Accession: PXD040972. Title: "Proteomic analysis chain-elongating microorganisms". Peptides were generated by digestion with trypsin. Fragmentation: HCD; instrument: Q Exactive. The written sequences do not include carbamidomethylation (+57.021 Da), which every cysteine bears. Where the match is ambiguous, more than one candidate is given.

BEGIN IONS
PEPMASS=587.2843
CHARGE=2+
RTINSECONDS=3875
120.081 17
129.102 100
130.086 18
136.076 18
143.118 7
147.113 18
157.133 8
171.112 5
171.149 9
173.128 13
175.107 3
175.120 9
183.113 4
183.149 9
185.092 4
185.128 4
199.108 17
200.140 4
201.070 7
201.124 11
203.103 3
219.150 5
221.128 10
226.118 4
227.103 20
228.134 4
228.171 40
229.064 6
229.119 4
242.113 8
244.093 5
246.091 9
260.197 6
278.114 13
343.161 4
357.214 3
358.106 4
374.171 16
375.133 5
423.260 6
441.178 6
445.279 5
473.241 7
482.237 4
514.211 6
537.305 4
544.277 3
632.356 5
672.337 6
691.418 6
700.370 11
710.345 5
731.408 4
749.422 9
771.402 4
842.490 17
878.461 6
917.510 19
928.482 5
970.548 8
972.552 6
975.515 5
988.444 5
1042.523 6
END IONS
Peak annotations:
- y1, 147.113
- y2, 260.197
- y3, 423.260
- y4, 537.305
- y5, 700.370
- y7, 928.482
- y8, 1042.523
- b2, 246.091
- b3, 375.133
- y1-H2O, 129.102
- y1-NH3, 130.086
- b2-NH3, 229.064
- b3-NH3, 358.106
- imm Y, 136.076
Rank 1: MNEVYNYLK
Conf.: near certain, 99%
Other possibilities: none
Modifications: none | Theoretical neutral mass: 1172.5536 Da | Precursor mass error: +0.4 ppm | Bonds covered: 8 of 8 | Precursor neutral mass: 1172.554 Da